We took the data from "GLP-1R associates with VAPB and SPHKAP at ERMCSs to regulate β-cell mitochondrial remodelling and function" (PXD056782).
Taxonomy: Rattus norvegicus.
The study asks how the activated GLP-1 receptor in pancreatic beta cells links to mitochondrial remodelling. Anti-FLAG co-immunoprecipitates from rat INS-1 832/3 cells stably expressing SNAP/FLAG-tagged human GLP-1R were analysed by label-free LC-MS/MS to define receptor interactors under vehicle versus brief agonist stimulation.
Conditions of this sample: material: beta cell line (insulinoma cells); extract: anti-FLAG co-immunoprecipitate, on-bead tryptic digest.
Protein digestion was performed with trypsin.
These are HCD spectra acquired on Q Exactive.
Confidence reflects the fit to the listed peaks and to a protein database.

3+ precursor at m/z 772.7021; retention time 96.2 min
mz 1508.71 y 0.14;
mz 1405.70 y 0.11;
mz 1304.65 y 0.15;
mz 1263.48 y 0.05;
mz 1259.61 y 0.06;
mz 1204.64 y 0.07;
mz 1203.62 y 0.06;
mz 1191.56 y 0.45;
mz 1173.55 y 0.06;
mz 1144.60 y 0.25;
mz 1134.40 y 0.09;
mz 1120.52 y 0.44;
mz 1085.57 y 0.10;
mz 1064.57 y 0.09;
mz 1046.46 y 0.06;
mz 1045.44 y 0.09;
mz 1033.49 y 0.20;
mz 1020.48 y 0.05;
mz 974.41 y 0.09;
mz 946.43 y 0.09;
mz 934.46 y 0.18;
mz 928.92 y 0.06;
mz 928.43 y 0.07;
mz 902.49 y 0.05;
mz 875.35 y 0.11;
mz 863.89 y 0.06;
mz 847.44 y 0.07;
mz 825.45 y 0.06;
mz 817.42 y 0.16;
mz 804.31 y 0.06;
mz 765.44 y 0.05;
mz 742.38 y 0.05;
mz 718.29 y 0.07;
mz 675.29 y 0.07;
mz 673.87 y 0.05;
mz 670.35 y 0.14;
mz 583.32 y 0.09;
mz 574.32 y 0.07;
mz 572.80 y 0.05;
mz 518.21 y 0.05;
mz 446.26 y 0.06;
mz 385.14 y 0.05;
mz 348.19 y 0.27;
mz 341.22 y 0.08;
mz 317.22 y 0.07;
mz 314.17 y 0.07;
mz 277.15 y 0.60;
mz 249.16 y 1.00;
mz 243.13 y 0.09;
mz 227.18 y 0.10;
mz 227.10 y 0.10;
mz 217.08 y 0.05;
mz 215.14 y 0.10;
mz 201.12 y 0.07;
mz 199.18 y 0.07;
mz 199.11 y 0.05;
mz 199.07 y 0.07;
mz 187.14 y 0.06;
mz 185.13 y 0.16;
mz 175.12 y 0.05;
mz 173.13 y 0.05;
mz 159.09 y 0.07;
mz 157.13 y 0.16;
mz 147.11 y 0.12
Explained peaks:
ion	m/z
y1 +K	147.11
y3 +AV	317.22
y4 +E	446.26
y5 +H	583.32
y6 +S	670.35
y7 +F	817.42
y9 +SE	1033.49
y10 +S	1120.52
y11 +A	1191.56
y12 +L	1304.65
y13 +T	1405.70
y14 +C	1508.71
y16^2 +SM	863.89
y19^2 +ALE	1020.48
b2 +YL	277.15
b3 +A	348.19
y11-H2O	1173.55
a2	249.16
LA-CO internal	157.13
LA internal	185.13
TL-CO internal	187.14
ES-H2O internal	199.07
TL internal	215.14
ES internal	217.08
LE internal	243.13
ALE internal	314.17
Putative IDs: {"YLALESMCTLASSEFSHEAVK": "almost certain, 99%"}
Molecular formula: C101H158N24O34S2
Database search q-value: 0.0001
Observed mass: 2315.084 Da
Residues the ladder does not order: Y1-L2, L4-E5, S6-M7, S13-E14, A19-V20